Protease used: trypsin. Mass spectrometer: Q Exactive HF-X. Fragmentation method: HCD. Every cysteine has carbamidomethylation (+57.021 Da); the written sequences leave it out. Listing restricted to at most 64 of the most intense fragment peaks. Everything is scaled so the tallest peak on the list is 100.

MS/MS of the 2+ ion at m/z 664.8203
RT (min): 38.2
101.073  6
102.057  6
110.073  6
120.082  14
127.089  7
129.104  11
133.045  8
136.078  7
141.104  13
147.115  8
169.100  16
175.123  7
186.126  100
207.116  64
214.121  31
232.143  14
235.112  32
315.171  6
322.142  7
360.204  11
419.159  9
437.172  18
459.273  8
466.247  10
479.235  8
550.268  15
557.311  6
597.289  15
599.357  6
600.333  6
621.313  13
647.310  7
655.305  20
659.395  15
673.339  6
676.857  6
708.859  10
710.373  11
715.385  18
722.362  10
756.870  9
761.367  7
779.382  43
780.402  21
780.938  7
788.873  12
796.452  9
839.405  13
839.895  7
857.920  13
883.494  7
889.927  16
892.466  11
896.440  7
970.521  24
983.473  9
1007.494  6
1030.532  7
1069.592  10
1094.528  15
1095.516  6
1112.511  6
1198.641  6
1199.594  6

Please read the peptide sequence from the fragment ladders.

The precursor at m/z 664.8203, charge 2+, has a neutral mass of 1327.626 Da.

y-ion ladder, read starting at the C-terminus, from H2O plus a proton (19.018):
y1 147.115: +128.097 = K
y 479.235: +332.120 = a stretch of undetermined residues
y 550.268: +71.033 = A
y 621.313: +71.045 = A
y 722.362: +101.049 = T
y 779.382: +57.020 = G
y 892.466: +113.084 = L/I
y 1007.494: +115.028 = D
y 1094.528: +87.034 = S
From the final y ion to the full peptide (MH+): 234.11 = a gap that could be A + Y, or F + S, or H + P

b ladder from the N-terminus, baseline proton = 1.007:
b2 235.112: +234.105 = a gap that could be A + Y, or F + S, or H + P
b3 322.142: +87.030 = S
b4 437.172: +115.030 = D

These singly charged ions give only part of the sequence: [gap 234.105]SDLGTAA[gap 332.120]K. L is written for L/I.

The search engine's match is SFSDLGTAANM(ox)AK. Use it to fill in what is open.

Gap 234.105 -> SF (234.100)
Gap 332.120 -> NM(ox)A (332.115)
Calculated mass 1327.608 Da; observed 1327.626 Da.

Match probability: 99%
Assignments:
  207.116 a2
  779.382 y8
  235.112 b2
  437.172 b4
  715.385 y8-CH4SO
  1094.528 y11
  550.268 y5
  120.082 Imm-F
  621.313 y6
  892.466 y9
  129.104 y1-H2O
  722.362 y7
  419.159 b4-H2O
  147.115 y1
  479.235 y4
  761.367 y8-H2O
  1030.532 y11-CH4SO
  322.142 b3
  1007.494 y10
  557.311 y6-CH4SO
Likely also present: QSESGEIMAYGR, charge 2, m/z 664.31; its peaks: y1 175.123, y2 232.143, y4 466.247, y5 597.289, y6 710.373, y8 896.440, y9 983.473, y10 1112.511